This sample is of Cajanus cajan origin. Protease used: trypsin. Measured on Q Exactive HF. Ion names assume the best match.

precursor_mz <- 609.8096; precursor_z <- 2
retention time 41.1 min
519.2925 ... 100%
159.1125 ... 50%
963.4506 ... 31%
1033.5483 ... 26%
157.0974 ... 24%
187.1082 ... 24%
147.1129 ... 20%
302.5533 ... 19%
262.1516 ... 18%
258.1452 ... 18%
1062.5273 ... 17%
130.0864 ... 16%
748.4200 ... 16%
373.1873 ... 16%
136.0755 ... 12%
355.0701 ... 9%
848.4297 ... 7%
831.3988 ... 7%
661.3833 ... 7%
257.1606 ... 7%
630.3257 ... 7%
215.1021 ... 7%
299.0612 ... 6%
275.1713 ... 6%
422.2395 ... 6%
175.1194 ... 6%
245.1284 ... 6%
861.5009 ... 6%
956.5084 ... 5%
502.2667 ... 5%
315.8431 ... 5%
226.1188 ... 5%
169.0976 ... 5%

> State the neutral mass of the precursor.
M = (m/z − 1.00728) × 2 = 1217.605 Da.

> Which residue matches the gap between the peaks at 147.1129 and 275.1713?
Between the peaks lies a gap of 128.0584, matching glutamine (Q), for which the residue mass is 128.0586.

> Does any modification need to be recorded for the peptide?
The answer is no.

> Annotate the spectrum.
ion	m/z
y1 +K	147.11
y2 +Q	275.17
y3 +F	422.24
y4 +P	519.29
y7 +NSQ	848.43
y8 +D	963.45
y9 +V	1062.53
b2 +GV	157.10
y1-NH3	130.09
y2-H2O	257.16
y2-NH3	258.15
y4-NH3	502.27
y5-NH3	630.33
y7-NH3	831.40
int(VD-CO)	187.11
int(VD)	215.10
int(QP)	226.12
int(PF)	245.13
int(QPF)	373.19

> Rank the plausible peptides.
GVVDNSQPFQK (prob. 99%)

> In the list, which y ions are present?
y1, y2, y3, y4, y7, y8 and y9.

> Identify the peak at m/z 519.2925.
m/z 519.2925: y4, the last 4 residues (PFQK), charge 1+.

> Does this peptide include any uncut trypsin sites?
Zero.